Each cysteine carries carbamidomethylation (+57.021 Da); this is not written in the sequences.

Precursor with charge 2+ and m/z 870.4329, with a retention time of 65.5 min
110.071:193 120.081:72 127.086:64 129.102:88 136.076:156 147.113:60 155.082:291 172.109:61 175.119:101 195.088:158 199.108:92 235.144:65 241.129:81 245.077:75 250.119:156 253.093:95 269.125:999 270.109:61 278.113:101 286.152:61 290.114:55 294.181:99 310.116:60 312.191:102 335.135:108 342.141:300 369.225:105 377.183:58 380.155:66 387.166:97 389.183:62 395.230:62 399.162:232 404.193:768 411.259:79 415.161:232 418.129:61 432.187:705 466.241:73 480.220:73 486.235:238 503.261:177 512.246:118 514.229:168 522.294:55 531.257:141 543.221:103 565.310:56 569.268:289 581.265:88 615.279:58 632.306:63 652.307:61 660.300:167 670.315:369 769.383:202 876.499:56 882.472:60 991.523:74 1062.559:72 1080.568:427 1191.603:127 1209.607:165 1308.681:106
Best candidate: PGNYVEPTIVTGLGHDA
Chance of being right: 0.99
Theoretical neutral mass: 1738.8526 Da | Precursor error: -0.8 ppm | Explained intensity: 79% | Cleavages seen: 12 of 16 | Protein: Alpha-aminoadipic semialdehyde dehydrogenase (ALDH7A1, P49419) | Position in protein: 405-421 | Species: Homo sapiens | Observed mass: 1738.851 Da | Order not shown by the fragments: P1-G2, P7-T8, H15-A17
Peak identities: 110.071 -> imm. H | 127.086 -> a2 | 136.076 -> imm. Y | 155.082 -> b2 | 195.088 -> int. GH | 199.108 -> int. PT | 241.129 -> a3 | 250.119 -> int. NY-CO | 253.093 -> int. HD | 269.125 -> b3 | 278.113 -> int. NY | 294.181 -> int. PTI-H2O | 310.116 -> int. GHD | 312.191 -> int. PTI | 335.135 -> int. GNY | 342.141 -> y3 | 377.183 -> int. NYV | 399.162 -> y4 | 404.193 -> a4 | 411.259 -> int. PTIV | 415.161 -> b4-NH3 | 432.187 -> b4 | 503.261 -> a5 | 512.246 -> y5 | 514.229 -> b5-NH3 | 531.257 -> b5 | 569.268 -> y6 | 632.306 -> a6 | 652.307 -> y7-H2O | 660.300 -> b6 | 670.315 -> y7 | 769.383 -> y8 | 882.472 -> y9 | 1062.559 -> y11-H2O | 1080.568 -> y11 | 1191.603 -> y12-H2O | 1209.607 -> y12 | 1308.681 -> y13

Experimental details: In terms of species, the sample is from Homo sapiens. Tandem mass spectra were obtained by HCD.